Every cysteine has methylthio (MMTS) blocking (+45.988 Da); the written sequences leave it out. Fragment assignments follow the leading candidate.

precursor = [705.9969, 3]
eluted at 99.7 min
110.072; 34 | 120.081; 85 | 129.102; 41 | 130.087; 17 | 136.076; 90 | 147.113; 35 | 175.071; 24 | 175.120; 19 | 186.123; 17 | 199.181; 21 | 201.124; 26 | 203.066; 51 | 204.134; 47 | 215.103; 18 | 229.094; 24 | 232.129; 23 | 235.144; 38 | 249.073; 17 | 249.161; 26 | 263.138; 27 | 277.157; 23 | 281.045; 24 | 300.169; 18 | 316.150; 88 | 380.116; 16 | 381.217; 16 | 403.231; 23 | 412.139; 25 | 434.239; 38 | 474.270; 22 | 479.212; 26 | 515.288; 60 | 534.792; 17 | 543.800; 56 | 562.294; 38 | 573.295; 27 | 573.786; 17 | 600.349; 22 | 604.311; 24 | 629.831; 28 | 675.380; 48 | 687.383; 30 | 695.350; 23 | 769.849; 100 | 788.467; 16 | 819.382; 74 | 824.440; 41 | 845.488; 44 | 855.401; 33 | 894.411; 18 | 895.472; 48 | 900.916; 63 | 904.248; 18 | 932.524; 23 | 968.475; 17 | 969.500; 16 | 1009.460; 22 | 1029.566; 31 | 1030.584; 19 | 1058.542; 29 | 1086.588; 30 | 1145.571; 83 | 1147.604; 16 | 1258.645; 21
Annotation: {"y1": 147.11, "y2": 204.13, "y4": 403.23, "y5": 474.27, "y7": 687.38, "y8": 824.44, "y9": 895.47, "y10": 1058.54, "y11": 1145.57, "y11^2": 573.30, "y12": 1258.65, "y12^2": 629.83, "y13^2": 695.35, "y14^2": 769.85, "y15^2": 819.38, "y16^2": 900.92, "b2": 203.07, "b3": 316.15, "b4": 479.21, "y1-H2O": 129.10, "y1-NH3": 130.09, "y2-H2O": 186.12, "a2": 175.07, "int(IS)": 201.12, "int(YV-CO)": 235.14, "int(VC)": 249.07, "int(IY-CO)": 249.16, "int(YV)": 263.14, "int(IY)": 277.16, "int(CM)": 281.05, "int(VCM)": 380.12, "int(YVC)": 412.14, "Imm-H": 110.07, "Imm-Y": 136.08}
Interpretation: SDIYVCMISYAHNVAAQGK
Match probability: 99%
Alternative assignments: none
Formula: C91H142N24O28S3 | Calculated monoisotopic mass: 2114.9588 Da | Error: +4.8 ppm | Protein's organism: Rattus norvegicus | Order not shown by the fragments: S1-D2, N13-V14, A16-Q17

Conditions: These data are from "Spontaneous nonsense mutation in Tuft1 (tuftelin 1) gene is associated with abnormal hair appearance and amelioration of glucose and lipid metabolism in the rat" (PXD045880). Biological source: Rattus norvegicus. Conditions of this sample: strain: BXH6 recombinant inbred; material: liver; genotype: wild type. The proteins had been digested by trypsin. Acquisition details: instrument Orbitrap Exploris 480, fragmentation HCD.